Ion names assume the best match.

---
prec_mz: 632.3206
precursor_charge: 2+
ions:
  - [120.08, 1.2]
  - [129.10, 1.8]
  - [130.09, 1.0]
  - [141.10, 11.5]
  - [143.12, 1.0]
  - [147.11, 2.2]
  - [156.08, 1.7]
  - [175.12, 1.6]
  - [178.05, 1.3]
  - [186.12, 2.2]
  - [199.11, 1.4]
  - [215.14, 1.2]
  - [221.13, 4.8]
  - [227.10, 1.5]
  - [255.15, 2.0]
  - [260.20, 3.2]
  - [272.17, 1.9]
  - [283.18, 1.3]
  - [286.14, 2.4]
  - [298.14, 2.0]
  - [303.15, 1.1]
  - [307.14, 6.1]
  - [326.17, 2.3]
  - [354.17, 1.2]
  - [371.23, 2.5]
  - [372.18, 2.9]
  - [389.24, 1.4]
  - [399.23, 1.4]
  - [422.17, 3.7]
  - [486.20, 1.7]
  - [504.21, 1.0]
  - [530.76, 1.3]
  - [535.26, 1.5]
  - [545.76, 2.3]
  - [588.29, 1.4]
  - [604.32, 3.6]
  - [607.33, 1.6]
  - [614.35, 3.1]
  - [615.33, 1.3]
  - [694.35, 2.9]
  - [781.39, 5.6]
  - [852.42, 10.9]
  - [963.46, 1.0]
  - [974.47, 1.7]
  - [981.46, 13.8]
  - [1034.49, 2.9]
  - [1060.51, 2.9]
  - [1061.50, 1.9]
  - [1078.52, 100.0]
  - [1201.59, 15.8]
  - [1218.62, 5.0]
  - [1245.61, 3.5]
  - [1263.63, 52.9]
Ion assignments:
ion	m/z
y1 +R	175.12
y2 +P	272.17
y5 +FST	607.33
y6 +S	694.35
y7 +S	781.39
y8 +A	852.42
y9 +E	981.46
y10 +P	1078.52
b1 +[Carbamidomethyl]-K	186.12
b2 +P	283.18
y2-NH3	255.15
y9-H2O	963.46
y10-H2O	1060.51
y10-NH3	1061.50
y10-H2O 2+	530.76
b9-H2O	974.47
prec	1263.63
TP internal	199.11
PE internal	227.10
STP internal	286.14
PEA internal	298.14
imm(F)	120.08
Leading candidate: [Carbamidomethyl]-KPEASSFSTPR
Probability: 0.80
Lower-ranked matches: K[Carbamidomethyl]PEASSFSTPR (confidence 0.05)
Protein match: Ribosomal L1 domain-containing protein 1 (Rsl1d1, Q8BVY0); Taxon: Mus musculus

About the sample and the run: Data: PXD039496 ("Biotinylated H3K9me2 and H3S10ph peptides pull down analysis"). The specimen is from Mus musculus. Sample conditions: strain: EGFP-SSC cell line; material: spermatogonial stem cell lysate; treatment: H3K9me2 peptide bait; time: 48 h differentiation co-culture; extract: biotin-streptavidin peptide pull-down, on-bead digest. Enzyme used for proteolysis: trypsin. MS/MS acquired on Orbitrap Fusion Lumos. Peaks come from MaxQuant's processed lists, in which most multiply charged fragments are given as 1+.